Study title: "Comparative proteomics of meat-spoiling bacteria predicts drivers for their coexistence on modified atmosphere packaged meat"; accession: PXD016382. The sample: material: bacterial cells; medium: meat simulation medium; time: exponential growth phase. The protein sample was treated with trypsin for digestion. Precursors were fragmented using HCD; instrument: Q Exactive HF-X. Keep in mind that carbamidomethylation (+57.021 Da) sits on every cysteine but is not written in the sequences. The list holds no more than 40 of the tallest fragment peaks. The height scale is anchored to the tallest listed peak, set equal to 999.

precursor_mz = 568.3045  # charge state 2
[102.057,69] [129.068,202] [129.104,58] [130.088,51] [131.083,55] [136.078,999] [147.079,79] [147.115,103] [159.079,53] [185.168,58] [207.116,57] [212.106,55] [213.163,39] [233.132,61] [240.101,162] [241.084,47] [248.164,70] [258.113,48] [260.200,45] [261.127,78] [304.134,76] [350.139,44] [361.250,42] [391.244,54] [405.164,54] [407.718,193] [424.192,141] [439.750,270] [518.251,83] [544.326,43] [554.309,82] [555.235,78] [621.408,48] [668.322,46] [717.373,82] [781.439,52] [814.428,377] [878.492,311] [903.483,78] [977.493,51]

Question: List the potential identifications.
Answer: EQPCFLLTK (0.99)

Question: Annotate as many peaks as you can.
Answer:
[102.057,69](a1+) [129.068,202](none) [129.104,58](y1-H2O+) [130.088,51](y1-NH3+) [131.083,55](none) [136.078,999](none) [147.079,79](none) [147.115,103](y1+) [159.079,53](none) [185.168,58](none) [207.116,57](none) [212.106,55](none) [213.163,39](none) [233.132,61](none) [240.101,162](b2-H2O+) [241.084,47](b2-NH3+) [248.164,70](y2+) [258.113,48](b2+) [260.200,45](none) [261.127,78](none) [304.134,76](none) [350.139,44](none) [361.250,42](y3+) [391.244,54](none) [405.164,54](int PCF) [407.718,193](none) [424.192,141](none) [439.750,270](y7++) [518.251,83](int PCFL) [544.326,43](none) [554.309,82](none) [555.235,78](none) [621.408,48](y5+) [668.322,46](none) [717.373,82](none) [781.439,52](y6+) [814.428,377](none) [878.492,311](y7+) [903.483,78](none) [977.493,51](none)
Probably co-isolated: GTYPYYMLK, 2+, precursor 568.29. Ions: b2+ 159.079, y2+ 260.200, y3+ 391.244, y4+ 554.309, y5+ 717.373, y6+ 814.428, y7+ 977.493